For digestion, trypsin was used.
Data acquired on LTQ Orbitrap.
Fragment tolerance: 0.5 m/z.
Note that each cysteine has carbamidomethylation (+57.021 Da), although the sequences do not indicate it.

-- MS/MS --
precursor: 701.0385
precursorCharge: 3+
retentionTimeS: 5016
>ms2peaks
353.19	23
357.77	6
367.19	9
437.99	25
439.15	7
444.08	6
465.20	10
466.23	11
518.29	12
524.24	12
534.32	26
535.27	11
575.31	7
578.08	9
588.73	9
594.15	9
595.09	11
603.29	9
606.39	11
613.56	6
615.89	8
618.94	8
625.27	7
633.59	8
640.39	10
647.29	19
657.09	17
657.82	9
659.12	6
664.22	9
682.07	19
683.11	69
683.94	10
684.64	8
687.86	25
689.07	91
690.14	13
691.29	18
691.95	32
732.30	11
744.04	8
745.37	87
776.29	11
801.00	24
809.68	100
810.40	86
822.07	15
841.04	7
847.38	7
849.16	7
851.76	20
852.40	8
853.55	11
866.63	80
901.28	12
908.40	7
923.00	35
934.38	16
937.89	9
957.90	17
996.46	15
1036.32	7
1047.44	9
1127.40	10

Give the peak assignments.
y4 518.29
y6 +TL 732.30
y7 +D 847.38
y8 +S 934.38
y9 +L 1047.44
y9 2+ 524.24
y10 2+ +Q 588.73
y12 2+ +AQ 687.86
y13 2+ +D 745.37
y14 2+ +E 809.68
y15 2+ +L 866.63
y16 2+ +L 923.00
y16 3+ 615.89
y5-H2O 613.56
b3-NH3 353.19
b4-H2O 465.20
b4-NH3 466.23
b8-H2O 908.40
b10-H2O 2+ 575.31
b11-H2O 2+ 618.94

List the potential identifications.
QQLLEDAQQLSDTLHSLR(+6.02) (high)

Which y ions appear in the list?
y4, y6, y7, y8, y9, y10, y12, y13, y14, y15 and y16.

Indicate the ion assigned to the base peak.
Peak m/z 809.68 -> y14 2+: the last 14 residues (EDAQQLSDTLHSLR), charge 2+.